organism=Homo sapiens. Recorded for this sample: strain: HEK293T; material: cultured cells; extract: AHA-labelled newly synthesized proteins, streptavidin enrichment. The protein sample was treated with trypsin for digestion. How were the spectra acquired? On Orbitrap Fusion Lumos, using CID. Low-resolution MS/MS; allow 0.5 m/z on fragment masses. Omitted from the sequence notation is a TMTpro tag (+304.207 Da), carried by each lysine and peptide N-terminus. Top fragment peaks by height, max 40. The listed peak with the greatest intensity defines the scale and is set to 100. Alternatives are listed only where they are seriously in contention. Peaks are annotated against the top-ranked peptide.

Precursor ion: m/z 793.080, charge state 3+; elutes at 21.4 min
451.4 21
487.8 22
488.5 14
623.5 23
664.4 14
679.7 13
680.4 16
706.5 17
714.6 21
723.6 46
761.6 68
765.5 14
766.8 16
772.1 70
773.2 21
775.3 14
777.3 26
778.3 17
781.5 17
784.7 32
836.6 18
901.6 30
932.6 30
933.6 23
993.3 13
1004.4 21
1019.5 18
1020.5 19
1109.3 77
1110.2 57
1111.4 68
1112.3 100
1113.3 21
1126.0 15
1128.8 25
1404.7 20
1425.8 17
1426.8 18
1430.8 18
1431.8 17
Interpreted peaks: b12²⁺ (772.1), b11²⁺ (723.6), y8 (932.6), y8 iso1 (933.6), b9²⁺ (623.5), b6²⁺ (487.8), b11-H2O²⁺ (714.6), b13²⁺ (836.6), y9 (1019.5), y6 (706.5), y14²⁺ (766.8), b10²⁺ (679.7), b16²⁺ (993.3)
ID: TRPEGEPSSLSPEELAFAR [0.90]
Mods: only the fixed ones
Share of listed intensity explained: 29%
Cleavages seen: 8 of 18
Protein: DNA replication complex GINS protein SLD5 (GINS4, Q9BRT9)
Residues: 113-131
Observed mass: 2376.218 Da